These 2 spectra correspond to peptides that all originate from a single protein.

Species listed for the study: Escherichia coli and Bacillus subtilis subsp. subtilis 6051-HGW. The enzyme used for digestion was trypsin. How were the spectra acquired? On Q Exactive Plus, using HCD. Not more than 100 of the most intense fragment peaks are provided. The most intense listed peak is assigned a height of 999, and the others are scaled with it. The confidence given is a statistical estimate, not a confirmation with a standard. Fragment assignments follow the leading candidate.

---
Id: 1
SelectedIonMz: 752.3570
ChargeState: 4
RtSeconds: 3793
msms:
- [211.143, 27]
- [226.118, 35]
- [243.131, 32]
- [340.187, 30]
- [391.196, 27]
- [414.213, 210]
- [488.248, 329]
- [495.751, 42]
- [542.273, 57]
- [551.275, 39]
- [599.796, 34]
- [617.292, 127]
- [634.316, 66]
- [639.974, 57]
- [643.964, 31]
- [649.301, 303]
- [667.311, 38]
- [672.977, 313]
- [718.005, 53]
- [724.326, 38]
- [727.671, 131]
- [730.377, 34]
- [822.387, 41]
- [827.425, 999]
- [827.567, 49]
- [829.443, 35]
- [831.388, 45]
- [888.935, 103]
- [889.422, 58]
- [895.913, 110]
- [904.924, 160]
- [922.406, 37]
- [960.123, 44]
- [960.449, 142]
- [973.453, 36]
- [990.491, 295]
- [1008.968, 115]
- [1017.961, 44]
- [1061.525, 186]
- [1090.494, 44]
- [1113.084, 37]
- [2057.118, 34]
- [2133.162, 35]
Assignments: 391.196 y3+, 488.248 y4+, 617.292 y5+, 730.377 y6+, 827.425 y7+, 414.213 y7++, 990.491 y8+, 495.751 y8++, 1061.525 y9+, 599.796 y10++, 888.935 y15++, 1017.961 y17++, 922.406 y23+++, 960.123 y24+++, 551.275 b9++, 724.326 b12++, 831.388 b14++, 904.924 b15++, 973.453 b16++, 649.301 b16+++, 1008.968 b17++, 672.977 b17+++, 1090.494 b18++, 542.273 b9-H2O++, 822.387 b14-H2O++, 895.913 b15-H2O++, 211.143 internal PL, 340.187 internal PLE
Peptide call: KLEEETNKEEGC[Carbamidomethyl]ITFHAYPLEPSER 0.99

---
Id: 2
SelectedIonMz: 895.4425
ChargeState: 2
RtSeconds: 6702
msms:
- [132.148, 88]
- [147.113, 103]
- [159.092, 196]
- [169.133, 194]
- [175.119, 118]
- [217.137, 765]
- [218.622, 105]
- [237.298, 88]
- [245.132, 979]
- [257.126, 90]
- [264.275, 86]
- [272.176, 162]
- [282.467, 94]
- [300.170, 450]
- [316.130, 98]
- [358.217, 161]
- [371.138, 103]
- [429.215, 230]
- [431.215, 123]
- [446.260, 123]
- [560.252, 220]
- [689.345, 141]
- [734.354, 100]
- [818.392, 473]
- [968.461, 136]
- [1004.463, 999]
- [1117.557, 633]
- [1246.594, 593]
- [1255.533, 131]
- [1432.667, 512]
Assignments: 147.113 y1+, 446.260 y4+, 689.345 y6+, 818.392 y7+, 1004.463 y8+, 1117.557 y9+, 1246.594 y10+, 1432.667 y11+, 245.132 b2+, 358.217 b3+, 217.137 a2+, 272.176 internal LW-CO, 300.170 internal LW, 316.130 internal WE, 429.215 internal LWE, 560.252 internal MLWE, 159.092 imm(W)
Peptide call: IMLWEIWENEEAVK 0.99

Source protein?
Uncharacterized protein YjcS (yjcS, O31641, Bacillus subtilis).

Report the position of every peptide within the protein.
KLEEETNKEEGCITFHAYPLEPSER (37-61), IMLWEIWENEEAVK (63-76).

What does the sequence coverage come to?
39/105 residues (37%).